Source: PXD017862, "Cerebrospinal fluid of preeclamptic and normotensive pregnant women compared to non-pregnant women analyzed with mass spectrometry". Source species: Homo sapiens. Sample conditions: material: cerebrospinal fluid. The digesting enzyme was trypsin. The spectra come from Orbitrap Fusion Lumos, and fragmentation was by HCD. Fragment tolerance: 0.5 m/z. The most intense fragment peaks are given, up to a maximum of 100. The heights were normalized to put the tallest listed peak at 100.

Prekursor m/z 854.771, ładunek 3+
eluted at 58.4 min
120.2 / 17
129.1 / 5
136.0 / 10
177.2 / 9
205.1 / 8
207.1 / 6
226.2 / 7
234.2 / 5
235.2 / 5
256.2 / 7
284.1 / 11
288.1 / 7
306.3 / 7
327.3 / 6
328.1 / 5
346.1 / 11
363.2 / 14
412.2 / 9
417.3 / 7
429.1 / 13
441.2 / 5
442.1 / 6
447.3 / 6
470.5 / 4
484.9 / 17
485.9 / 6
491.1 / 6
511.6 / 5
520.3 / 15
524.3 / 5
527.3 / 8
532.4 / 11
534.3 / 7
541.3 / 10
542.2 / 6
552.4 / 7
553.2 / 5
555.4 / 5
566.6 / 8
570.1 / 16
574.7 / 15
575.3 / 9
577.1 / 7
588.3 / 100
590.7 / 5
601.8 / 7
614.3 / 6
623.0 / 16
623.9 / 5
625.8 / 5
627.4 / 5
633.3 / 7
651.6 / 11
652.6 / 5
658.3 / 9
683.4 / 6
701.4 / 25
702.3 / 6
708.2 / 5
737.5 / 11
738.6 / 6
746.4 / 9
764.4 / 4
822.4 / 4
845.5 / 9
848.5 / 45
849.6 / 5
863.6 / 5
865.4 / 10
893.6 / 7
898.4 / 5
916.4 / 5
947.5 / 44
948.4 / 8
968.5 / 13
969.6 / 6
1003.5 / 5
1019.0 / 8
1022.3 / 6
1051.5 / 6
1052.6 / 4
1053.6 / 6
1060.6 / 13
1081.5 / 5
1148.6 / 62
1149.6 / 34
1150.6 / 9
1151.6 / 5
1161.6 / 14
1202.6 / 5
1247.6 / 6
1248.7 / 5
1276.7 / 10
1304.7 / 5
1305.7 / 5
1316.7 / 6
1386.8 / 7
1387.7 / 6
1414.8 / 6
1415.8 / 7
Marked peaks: 588.3 b5-H2O | 1148.6 y10 | 1149.6 y10 iso1 | 120.2 imm. F | 484.9 b8 2+ | 623.0 b10 2+ | 574.7 y10 2+ | 968.5 b8 | 737.5 y7 | 541.3 b9 2+ | 136.0 imm. Y | 865.4 y8 | 658.3 b11 2+ | 1051.5 y9 | 1414.8 b12 | 738.6 y7 iso1 | 969.6 b8 iso1 | 1247.6 y11 | 1081.5 b9 | 1248.7 y11 iso1 | 234.2 y2 | 1052.6 y9 iso1 | 822.4 b7-H2O
Best candidate: RKAFCSFQIYAVPWQGTMTLSK (confidence 0.90)
PTMs: none
Monoisotopic mass: 2561.2923 Da
Cleavages seen: 9 of 21
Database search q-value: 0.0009
Protein match: Cystatin-C (CST3, P01034)
Taxon: Homo sapiens
Neutral mass: 2561.291 Da